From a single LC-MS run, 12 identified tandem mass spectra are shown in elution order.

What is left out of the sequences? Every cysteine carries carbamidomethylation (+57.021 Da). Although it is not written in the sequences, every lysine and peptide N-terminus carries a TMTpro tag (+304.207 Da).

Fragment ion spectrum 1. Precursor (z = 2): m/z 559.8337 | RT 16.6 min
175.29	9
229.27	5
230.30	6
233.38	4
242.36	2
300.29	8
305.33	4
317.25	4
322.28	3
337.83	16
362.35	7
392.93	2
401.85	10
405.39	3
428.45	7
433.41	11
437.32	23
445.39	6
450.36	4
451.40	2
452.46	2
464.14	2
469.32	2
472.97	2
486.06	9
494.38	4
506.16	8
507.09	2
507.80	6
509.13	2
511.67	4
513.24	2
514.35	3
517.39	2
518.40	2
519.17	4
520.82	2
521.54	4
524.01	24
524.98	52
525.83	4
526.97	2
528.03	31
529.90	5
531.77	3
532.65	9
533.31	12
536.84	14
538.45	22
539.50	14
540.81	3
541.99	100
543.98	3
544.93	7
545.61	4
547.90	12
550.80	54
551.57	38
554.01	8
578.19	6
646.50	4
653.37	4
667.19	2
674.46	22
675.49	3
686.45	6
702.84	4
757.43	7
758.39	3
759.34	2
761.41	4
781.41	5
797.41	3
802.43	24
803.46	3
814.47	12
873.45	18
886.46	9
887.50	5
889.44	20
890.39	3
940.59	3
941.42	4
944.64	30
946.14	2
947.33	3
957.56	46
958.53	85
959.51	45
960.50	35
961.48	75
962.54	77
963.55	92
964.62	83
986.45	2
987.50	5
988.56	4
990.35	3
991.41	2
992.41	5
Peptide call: GAQIQAAR [good, 90%]
Modified residues: only the fixed ones
Protein: BRCA1-A complex subunit Abraxas 1 (ABRAXAS1, Q6UWZ7)
Taxon: Homo sapiens
Precursor neutral mass: 1117.653 Da
Fragment assignments: 175.29 [y1], 300.29 [y3-NH3], 317.25 [y3], 362.35 [b1], 433.41 [b2], 445.39 [y4], 533.31 [a3], 550.80 [p-H2O++], 674.46 [b4], 675.49 [b4 isotope], 686.45 [y6], 757.43 [y7], 758.39 [y7 isotope], 802.43 [b5], 803.46 [b5 isotope], 873.45 [b6], 944.64 [b7]

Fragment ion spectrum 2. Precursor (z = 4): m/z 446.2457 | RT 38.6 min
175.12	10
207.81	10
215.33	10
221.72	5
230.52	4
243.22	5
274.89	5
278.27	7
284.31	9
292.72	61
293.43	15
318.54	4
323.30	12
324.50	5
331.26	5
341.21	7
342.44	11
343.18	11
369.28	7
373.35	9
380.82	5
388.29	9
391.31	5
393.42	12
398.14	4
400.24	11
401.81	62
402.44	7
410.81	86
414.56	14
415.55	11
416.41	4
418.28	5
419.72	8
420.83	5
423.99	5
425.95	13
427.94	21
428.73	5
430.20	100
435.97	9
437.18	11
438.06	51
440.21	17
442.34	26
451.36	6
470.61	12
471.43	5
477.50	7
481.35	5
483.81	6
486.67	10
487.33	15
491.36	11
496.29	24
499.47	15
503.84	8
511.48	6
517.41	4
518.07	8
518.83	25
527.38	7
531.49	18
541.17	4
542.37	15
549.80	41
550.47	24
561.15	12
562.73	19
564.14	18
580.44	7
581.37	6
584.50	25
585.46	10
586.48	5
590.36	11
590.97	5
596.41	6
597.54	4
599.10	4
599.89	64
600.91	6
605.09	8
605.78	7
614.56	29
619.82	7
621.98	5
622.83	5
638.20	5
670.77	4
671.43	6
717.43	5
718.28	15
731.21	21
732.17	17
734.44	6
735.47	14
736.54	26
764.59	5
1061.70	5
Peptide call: HLETFEHPNVVR [firm, 99%]
Modified residues: only the fixed ones
Protein: Cyclin-dependent kinase 6 (CDK6, Q00534)
Taxon: Homo sapiens
Precursor neutral mass: 1780.954 Da
Fragment assignments: 175.12 [y1], 292.72 [y5++], 373.35 [y3], 393.42 [b4++], 425.95 [y7++], 442.34 [b1], 487.33 [y4], 499.47 [y8++], 527.38 [a2], 531.49 [b6++], 549.80 [y9++], 584.50 [y5], 585.46 [y5 isotope], 599.89 [b7++], 614.56 [y10++], 1061.70 [b6]

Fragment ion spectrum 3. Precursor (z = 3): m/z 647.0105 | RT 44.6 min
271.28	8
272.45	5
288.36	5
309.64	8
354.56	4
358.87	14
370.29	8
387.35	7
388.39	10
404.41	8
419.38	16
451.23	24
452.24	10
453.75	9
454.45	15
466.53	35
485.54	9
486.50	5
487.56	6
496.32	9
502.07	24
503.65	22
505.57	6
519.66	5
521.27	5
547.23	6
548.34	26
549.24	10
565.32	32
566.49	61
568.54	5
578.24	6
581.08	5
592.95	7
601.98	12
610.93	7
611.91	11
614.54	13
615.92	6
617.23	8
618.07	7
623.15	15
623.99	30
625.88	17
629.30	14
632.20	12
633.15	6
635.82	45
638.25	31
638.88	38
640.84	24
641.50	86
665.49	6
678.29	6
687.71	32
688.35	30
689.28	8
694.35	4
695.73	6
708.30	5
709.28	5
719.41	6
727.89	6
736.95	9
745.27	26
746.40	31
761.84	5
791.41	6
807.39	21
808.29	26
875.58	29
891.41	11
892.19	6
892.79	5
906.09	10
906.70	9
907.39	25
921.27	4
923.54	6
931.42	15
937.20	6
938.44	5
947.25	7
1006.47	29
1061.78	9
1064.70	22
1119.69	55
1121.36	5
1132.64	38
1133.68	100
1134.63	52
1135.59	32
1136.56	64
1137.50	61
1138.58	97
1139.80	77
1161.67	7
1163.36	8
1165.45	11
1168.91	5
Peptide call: HGGDLFAENENK [firm, 98%]
Modified residues: only the fixed ones
Protein: Ankyrin repeat and IBR domain-containing protein 1 (ANKIB1, Q9P2G1)
Taxon: Homo sapiens
Precursor neutral mass: 1938.010 Da
Fragment assignments: 451.23 [y1], 452.24 [y1 isotope], 466.53 [b6++], 502.07 [b7++], 548.34 [y2-NH3], 549.24 [y2-NH3 isotope], 565.32 [y2], 566.49 [b8++], 578.24 [y7++], 614.54 [b9-H2O++], 687.71 [b10++], 694.35 [y3], 745.27 [b11++], 791.41 [y4-NH3], 808.29 [y4], 931.42 [b6]

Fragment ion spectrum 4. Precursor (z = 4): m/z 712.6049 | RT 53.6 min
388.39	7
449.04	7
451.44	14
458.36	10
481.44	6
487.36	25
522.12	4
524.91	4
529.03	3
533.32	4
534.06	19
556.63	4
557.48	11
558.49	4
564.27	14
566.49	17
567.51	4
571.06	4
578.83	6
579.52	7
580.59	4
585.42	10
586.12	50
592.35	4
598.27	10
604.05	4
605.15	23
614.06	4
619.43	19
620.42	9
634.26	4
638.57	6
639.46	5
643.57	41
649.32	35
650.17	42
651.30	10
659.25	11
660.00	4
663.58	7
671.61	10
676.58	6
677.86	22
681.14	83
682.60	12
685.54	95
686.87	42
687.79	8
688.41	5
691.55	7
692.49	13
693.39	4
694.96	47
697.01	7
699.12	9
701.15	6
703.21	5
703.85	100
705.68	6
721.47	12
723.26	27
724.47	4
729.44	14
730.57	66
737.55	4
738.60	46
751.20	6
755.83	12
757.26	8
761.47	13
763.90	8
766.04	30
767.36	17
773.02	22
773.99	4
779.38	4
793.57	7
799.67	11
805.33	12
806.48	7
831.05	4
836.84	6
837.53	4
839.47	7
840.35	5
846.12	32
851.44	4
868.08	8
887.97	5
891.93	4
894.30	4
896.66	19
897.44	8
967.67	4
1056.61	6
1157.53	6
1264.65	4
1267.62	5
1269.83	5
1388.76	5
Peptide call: YGLEECTCASSDGKDDK [firm, 99%]
Modified residues: only the fixed ones
Protein: Disintegrin and metalloproteinase domain-containing protein 10 (ADAM10, O14672)
Taxon: Homo sapiens
Precursor neutral mass: 2846.390 Da
Fragment assignments: 451.44 [y1], 557.48 [y4++], 566.49 [y2], 567.51 [y2 isotope], 586.12 [y5++], 598.27 [y11+++], 638.57 [b3], 643.57 [y6++], 659.25 [b8++], 681.14 [y3], 694.96 [b9++], 721.47 [y8-H2O++], 729.44 [b10-H2O++], 730.57 [y8++], 738.60 [b10++], 766.04 [y9++], 767.36 [b4], 773.02 [b11-H2O++], 846.12 [y10++], 896.66 [b5 or y11++], 1056.61 [b6], 1157.53 [b7], 1388.76 [b9]

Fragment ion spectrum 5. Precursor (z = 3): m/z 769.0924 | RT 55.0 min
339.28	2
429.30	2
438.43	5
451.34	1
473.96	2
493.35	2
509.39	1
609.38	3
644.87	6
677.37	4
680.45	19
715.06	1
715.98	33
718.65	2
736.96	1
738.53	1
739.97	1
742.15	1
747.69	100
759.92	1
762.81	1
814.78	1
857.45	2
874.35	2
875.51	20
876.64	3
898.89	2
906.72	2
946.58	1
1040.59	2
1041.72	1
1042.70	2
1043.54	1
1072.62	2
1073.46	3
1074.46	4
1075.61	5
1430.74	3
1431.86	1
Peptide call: QDQSNVQIAAAPTPEK [good, 90%]
Modified residues: only the fixed ones
Protein: Outer kinetochore KNL1 complex subunit KNL1 (KNL1, Q8NG31)
Taxon: Homo sapiens
Precursor neutral mass: 2304.255 Da
Fragment assignments: 339.28 [y3++], 438.43 [y5++], 609.38 [b8++], 644.87 [b9++], 677.37 [y3], 680.45 [b10++], 715.98 [b11++], 875.51 [y5], 876.64 [y5 isotope], 1430.74 [b11], 1431.86 [b11 isotope]

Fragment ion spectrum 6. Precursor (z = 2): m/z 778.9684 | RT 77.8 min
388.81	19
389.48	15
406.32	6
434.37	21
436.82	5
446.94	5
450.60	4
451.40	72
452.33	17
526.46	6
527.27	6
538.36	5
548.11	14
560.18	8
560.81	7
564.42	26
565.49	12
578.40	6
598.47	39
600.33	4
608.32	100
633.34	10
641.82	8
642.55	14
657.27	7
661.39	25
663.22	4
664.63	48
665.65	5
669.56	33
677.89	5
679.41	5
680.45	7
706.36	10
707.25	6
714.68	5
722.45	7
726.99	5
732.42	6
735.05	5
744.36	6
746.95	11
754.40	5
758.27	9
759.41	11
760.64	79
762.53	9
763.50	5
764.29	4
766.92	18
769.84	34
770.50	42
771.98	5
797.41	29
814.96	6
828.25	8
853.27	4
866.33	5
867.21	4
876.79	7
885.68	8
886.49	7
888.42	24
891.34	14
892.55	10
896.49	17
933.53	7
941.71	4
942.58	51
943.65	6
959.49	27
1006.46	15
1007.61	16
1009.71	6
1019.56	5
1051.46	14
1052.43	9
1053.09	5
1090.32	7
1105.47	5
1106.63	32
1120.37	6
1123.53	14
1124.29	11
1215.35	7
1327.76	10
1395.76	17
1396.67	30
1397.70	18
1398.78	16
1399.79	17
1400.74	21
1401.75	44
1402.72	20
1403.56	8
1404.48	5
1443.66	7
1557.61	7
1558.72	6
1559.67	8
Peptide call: ENLVQAFK [firm, 99%]
Modified residues: only the fixed ones
Protein: ATP synthase subunit s, mitochondrial (DMAC2L, Q99766)
Taxon: Homo sapiens
Precursor neutral mass: 1555.922 Da
Fragment assignments: 406.32 [a1], 434.37 [b1], 451.40 [y1], 452.33 [y1 isotope], 548.11 [b2], 598.47 [y2], 633.34 [a3], 661.39 [b3], 669.56 [y3], 760.64 [b4], 769.84 [p-H2O++], 797.41 [y4], 888.42 [b5], 896.49 [y5], 941.71 [b6-H2O], 942.58 [b6-NH3], 943.65 [b6-NH3 isotope], 959.49 [b6], 1009.71 [y6], 1106.63 [b7], 1123.53 [y7]

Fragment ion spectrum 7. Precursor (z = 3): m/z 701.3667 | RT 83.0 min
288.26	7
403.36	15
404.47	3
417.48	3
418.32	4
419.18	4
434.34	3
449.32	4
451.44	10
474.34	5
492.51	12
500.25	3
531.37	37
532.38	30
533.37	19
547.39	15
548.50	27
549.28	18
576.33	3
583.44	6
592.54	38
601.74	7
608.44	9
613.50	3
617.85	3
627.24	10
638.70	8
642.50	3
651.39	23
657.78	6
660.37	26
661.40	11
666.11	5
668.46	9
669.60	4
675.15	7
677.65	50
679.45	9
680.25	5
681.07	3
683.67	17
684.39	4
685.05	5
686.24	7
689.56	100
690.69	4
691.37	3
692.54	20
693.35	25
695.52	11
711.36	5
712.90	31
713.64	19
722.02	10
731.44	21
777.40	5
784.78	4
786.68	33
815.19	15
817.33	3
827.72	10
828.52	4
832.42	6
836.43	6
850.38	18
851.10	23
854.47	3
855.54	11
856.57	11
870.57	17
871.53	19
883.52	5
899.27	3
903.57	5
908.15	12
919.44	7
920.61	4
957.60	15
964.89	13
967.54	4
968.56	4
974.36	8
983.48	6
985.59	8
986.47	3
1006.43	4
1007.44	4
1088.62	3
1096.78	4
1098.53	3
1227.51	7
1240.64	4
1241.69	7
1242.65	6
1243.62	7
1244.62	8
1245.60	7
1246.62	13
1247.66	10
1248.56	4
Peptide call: TTSEIFLSSTAEGADLR [good, 90%]
Modified residues: only the fixed ones
Protein: Ankyrin repeat and KH domain-containing protein 1 (ANKHD1, Q8IWZ3)
Taxon: Homo sapiens
Precursor neutral mass: 2101.078 Da
Fragment assignments: 288.26 [y2], 403.36 [y3], 404.47 [y3 isotope], 451.44 [y9-H2O++], 474.34 [y4], 492.51 [b6++], 531.37 [y5], 592.54 [b8++], 660.37 [y6], 661.40 [y6 isotope], 677.65 [b10-H2O++], 712.90 [b11-H2O++], 722.02 [b11++], 731.44 [y7], 786.68 [b12++], 815.19 [b13++], 832.42 [y8], 836.43 [b5], 850.38 [b14++], 908.15 [b15++], 919.44 [y9], 920.61 [y9 isotope], 964.89 [b16++], 983.48 [b6], 1006.43 [y10], 1096.78 [b7]

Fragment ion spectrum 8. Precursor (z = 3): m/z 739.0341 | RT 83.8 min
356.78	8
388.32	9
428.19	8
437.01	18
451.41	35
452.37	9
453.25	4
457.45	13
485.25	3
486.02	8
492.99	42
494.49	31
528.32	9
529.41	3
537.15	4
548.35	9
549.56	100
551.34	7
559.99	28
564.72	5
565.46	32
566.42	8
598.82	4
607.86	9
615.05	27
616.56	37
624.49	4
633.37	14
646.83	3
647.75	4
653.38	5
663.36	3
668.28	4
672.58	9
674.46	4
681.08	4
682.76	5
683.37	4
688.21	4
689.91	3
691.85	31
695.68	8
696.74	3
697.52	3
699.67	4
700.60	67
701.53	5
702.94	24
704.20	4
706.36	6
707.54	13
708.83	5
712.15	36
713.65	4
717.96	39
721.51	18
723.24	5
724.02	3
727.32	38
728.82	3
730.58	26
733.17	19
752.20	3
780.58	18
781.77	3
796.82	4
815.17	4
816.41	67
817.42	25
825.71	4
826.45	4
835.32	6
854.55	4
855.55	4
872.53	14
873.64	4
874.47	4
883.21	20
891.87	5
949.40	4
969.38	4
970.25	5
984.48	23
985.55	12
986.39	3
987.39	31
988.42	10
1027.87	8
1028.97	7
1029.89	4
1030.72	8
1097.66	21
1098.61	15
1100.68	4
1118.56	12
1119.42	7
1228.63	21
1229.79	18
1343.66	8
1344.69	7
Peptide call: FSGGYPALMDCM[Oxidation]NK [firm, 99%]
Modified residues: oxidation on M12
Protein: Protein NipSnap homolog 1 (NIPSNAP1, Q9BPW8)
Taxon: Homo sapiens
Precursor neutral mass: 2214.080 Da
Fragment assignments: 437.01 [y4++], 451.41 [y1], 457.45 [b6++], 492.99 [b7++], 494.49 [y5++], 548.35 [y2-NH3], 549.56 [b8++], 559.99 [y6++], 565.46 [y2], 566.42 [y2 isotope], 615.05 [b9++], 616.56 [y7++], 653.38 [b4], 672.58 [b10++], 700.60 [y9++], 712.15 [y3], 733.17 [p-H2O+++], 816.41 [b5], 817.42 [b5 isotope], 872.53 [y4], 873.64 [y4 isotope], 883.21 [b13++], 984.48 [b7], 985.55 [b7 isotope], 987.39 [y5], 988.42 [y5 isotope], 1097.66 [b8], 1098.61 [b8 isotope], 1118.56 [y6], 1119.42 [y6 isotope], 1228.63 [b9], 1229.79 [b9 isotope], 1343.66 [b10], 1344.69 [b10 isotope]

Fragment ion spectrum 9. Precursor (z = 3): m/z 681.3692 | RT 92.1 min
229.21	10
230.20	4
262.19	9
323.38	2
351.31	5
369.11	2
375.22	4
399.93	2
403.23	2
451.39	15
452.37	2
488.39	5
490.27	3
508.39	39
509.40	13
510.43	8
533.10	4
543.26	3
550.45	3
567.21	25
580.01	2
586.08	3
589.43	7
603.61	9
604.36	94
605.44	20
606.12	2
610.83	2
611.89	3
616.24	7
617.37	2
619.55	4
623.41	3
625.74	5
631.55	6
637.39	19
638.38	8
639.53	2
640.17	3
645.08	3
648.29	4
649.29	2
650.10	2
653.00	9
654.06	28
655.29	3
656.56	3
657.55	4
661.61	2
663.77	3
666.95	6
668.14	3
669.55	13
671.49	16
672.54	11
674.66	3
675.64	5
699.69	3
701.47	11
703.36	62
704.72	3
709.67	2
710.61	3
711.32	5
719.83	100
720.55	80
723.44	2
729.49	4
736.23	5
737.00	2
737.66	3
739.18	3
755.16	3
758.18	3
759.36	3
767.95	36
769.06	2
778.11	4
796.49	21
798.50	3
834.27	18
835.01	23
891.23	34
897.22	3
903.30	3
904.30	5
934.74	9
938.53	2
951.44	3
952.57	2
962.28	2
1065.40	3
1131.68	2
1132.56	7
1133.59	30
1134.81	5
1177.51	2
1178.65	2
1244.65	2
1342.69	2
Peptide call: DIAPPPEECLQLLSR [firm, 99%]
Modified residues: only the fixed ones
Protein: Nuclear pore complex protein Nup88 (NUP88, Q99567)
Taxon: Homo sapiens
Precursor neutral mass: 2041.086 Da
Fragment assignments: 262.19 [y2], 375.22 [y3], 488.39 [y4], 604.36 [b3], 605.44 [b3 isotope], 616.24 [y5], 617.37 [y5 isotope], 671.49 [y11++], 701.47 [b4], 719.83 [y12++], 729.49 [y6], 798.50 [b5], 834.27 [b12++], 891.23 [b13++], 934.74 [b14++], 1244.65 [y10]

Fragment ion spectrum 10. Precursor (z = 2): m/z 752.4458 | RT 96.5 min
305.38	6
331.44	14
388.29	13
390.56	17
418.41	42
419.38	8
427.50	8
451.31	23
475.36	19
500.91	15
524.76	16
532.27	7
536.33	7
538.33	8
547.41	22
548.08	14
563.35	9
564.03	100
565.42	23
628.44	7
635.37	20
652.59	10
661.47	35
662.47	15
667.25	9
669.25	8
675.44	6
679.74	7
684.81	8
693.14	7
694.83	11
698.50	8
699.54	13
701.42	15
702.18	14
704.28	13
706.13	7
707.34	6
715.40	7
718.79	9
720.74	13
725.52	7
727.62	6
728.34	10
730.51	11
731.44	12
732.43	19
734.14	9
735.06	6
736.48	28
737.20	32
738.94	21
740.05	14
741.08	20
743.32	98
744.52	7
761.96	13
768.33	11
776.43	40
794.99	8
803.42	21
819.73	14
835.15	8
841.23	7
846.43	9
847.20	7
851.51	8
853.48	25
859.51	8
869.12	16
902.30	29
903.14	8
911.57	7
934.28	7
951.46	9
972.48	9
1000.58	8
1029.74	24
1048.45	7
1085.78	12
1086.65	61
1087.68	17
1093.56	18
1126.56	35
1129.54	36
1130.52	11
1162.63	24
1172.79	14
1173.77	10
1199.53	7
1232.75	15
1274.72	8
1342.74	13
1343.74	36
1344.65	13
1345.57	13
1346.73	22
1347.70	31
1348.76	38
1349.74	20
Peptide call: LGPETGLLFPR [firm, 99%]
Modified residues: only the fixed ones
Protein: Methionine--tRNA ligase, mitochondrial (MARS2, Q96GW9)
Taxon: Homo sapiens
Precursor neutral mass: 1502.877 Da
Fragment assignments: 418.41 [b1], 475.36 [b2], 532.27 [y4], 628.44 [y5-NH3], 701.42 [b4], 743.32 [p-H2O++], 803.42 [y7], 859.51 [b6], 972.48 [b7], 1029.74 [y9], 1085.78 [b8], 1086.65 [y10], 1087.68 [y10 isotope], 1232.75 [b9]

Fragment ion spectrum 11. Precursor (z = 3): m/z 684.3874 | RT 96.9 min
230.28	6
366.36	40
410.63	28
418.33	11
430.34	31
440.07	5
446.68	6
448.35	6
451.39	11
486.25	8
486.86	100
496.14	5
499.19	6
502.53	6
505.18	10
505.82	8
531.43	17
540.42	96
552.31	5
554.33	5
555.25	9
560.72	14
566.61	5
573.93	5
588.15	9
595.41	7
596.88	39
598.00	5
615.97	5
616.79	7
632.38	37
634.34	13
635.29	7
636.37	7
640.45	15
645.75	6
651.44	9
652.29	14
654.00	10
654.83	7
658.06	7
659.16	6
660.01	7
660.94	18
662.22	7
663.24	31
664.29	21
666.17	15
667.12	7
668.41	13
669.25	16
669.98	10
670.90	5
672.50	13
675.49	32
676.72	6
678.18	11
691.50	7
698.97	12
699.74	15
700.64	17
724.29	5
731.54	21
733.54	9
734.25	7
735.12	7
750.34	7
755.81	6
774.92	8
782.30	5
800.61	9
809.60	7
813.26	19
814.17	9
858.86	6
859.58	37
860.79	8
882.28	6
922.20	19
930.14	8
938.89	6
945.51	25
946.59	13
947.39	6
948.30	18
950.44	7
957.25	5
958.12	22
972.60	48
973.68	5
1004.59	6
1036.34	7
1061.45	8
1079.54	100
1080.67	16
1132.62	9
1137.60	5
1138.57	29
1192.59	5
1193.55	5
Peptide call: TLLVQLPDSNYNTLR [good, 90%]
Modified residues: only the fixed ones
Protein: GEM-interacting protein (GMIP, Q9P107)
Taxon: Homo sapiens
Precursor neutral mass: 2050.140 Da
Fragment assignments: 366.36 [b4++], 430.34 [b5++], 486.25 [y4-NH3], 486.86 [b6++], 531.43 [y9-H2O++], 540.42 [y9++], 596.88 [y10++], 632.38 [b3], 660.94 [y11++], 731.54 [b4], 774.92 [b11++], 859.58 [b5], 930.14 [b14-H2O++], 972.60 [b6], 973.68 [b6 isotope], 1079.54 [y9], 1080.67 [y9 isotope], 1192.59 [y10]

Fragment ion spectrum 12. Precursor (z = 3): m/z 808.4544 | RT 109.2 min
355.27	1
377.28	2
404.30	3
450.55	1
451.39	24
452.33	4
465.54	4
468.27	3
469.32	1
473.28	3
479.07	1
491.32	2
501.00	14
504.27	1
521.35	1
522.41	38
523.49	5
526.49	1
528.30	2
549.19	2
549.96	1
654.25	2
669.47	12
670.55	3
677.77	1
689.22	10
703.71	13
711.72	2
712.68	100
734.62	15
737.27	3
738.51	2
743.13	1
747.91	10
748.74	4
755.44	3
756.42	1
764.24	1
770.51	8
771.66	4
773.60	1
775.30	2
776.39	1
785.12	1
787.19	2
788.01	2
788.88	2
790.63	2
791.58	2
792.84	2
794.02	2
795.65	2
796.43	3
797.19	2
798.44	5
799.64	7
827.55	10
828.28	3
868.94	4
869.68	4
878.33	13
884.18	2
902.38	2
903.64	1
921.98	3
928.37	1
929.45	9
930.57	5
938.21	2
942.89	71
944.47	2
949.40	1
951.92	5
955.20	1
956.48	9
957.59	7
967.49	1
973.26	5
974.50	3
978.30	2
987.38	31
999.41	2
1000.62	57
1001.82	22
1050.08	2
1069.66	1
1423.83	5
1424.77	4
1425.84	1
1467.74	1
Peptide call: VSPPLMAPPCIWTFAK [firm, 99%]
Modified residues: only the fixed ones
Protein: Protein TMED8 (TMED8, Q6PL24)
Taxon: Homo sapiens
Precursor neutral mass: 2422.341 Da
Fragment assignments: 404.30 [b1], 451.39 [y1], 452.33 [y1 isotope], 473.28 [b2-H2O], 501.00 [b7++], 522.41 [y2], 523.49 [y2 isotope], 669.47 [y3], 670.55 [y3 isotope], 712.68 [y9++], 734.62 [b11++], 747.91 [y10++], 770.51 [y4], 771.66 [y4 isotope], 798.44 [b5], 827.55 [b12++], 878.33 [b13++], 929.45 [b6], 930.57 [b6 isotope], 942.89 [b14-H2O++], 956.48 [y5], 957.59 [y5 isotope], 987.38 [b15++], 1000.62 [b7], 1423.83 [y9], 1424.77 [y9 isotope]

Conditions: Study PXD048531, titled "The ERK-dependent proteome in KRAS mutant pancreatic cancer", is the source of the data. The sample was prepared from Homo sapiens. Conditions of this sample: material: cultured cells; health: pancreatic ductal adenocarcinoma (KRAS mutant); extract: total peptides (global proteome); multiplexed conditions: SCH772984 1 uM vs vehicle (DMSO), 1 h and 24 h; fraction: 15. Protease: trypsin. Fragmentation: CID; instrument: Orbitrap Fusion Lumos. Fragment m/z values are accurate only to about 0.5.